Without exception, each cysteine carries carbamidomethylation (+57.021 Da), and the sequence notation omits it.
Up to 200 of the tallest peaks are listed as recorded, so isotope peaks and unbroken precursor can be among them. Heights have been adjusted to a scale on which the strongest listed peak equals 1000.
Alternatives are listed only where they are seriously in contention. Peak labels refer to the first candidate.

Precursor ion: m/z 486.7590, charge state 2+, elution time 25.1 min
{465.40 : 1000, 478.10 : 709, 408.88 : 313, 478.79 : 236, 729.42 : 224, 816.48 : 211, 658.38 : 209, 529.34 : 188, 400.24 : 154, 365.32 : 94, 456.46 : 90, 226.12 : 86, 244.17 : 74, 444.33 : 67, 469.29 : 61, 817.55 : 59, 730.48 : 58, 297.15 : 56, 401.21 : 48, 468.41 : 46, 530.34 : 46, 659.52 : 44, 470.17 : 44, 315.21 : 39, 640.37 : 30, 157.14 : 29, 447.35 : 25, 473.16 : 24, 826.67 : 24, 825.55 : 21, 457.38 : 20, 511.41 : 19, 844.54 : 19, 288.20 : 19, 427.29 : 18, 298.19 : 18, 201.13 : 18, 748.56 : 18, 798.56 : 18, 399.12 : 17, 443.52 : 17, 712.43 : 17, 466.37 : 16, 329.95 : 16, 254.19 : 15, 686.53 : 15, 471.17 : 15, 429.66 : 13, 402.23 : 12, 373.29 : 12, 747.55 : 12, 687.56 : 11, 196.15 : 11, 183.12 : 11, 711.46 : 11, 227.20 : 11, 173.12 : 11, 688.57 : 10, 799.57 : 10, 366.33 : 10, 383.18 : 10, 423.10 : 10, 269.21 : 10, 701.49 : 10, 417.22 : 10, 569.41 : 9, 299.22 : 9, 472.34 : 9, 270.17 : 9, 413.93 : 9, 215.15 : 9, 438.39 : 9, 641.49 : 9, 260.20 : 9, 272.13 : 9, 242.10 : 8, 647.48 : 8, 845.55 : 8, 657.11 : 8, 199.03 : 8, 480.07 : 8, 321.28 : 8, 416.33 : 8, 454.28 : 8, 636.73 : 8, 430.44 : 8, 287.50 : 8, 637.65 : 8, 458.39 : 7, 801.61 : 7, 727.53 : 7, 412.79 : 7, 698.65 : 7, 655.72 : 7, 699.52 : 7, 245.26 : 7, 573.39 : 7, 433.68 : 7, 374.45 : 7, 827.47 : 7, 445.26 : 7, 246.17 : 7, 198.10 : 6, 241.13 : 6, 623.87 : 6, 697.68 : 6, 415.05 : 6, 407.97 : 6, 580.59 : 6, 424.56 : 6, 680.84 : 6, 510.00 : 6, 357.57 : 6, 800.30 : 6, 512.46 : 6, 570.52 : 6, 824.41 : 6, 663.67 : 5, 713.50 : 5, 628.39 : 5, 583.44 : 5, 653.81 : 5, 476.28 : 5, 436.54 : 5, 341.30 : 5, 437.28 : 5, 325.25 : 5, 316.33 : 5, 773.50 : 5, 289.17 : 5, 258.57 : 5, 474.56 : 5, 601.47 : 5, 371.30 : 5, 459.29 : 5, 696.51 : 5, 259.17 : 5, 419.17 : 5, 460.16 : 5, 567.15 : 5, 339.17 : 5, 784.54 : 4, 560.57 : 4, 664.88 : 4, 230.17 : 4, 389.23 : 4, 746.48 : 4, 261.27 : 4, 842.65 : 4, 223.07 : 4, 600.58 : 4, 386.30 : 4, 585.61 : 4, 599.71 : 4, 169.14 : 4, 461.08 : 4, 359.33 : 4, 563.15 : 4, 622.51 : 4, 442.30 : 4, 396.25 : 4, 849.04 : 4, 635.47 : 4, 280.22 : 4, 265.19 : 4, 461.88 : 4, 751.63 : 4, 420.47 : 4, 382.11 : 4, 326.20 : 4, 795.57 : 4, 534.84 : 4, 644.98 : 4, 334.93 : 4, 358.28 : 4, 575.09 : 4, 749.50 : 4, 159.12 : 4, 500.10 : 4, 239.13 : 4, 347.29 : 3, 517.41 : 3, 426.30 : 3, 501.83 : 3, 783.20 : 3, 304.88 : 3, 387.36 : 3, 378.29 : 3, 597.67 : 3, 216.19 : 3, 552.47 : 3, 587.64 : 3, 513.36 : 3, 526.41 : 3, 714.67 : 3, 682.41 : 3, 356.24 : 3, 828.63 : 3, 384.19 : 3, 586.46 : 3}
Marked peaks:
mz,ion
226.12,y2-H2O
244.17,y2
297.15,b3-H2O
315.21,b3
365.32,b6++
400.24,y3
401.21,y3 iso1
444.33,b4
445.26,b4 iso1
478.10,precursor-H2O++
529.34,y4
530.34,y4 iso1
640.37,y5-H2O
641.49,y5-H2O iso1
658.38,y5
659.52,y5 iso1
729.42,b6
730.48,b6 iso1
Leading candidate: SLNEERPK, probability 99%
Modifications: none | Calculated mass: 971.5036 Da | Mass error: -0.2 ppm | Matched intensity: 39% | Cleavages seen: 4 of 7 | Measured neutral mass: 971.503 Da | Order taken from the database: S1-N3, P7-K8

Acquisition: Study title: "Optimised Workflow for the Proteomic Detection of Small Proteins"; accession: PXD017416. The sample was sourced from Bacillus subtilis subsp. subtilis str. 168. The sample: strain: 168 trp+; material: cells; extract: Lys-C digest; method: LTQ Orbitrap Elite, CID. Acquired with CID fragmentation. Expect fragment mass errors of up to 0.5 m/z.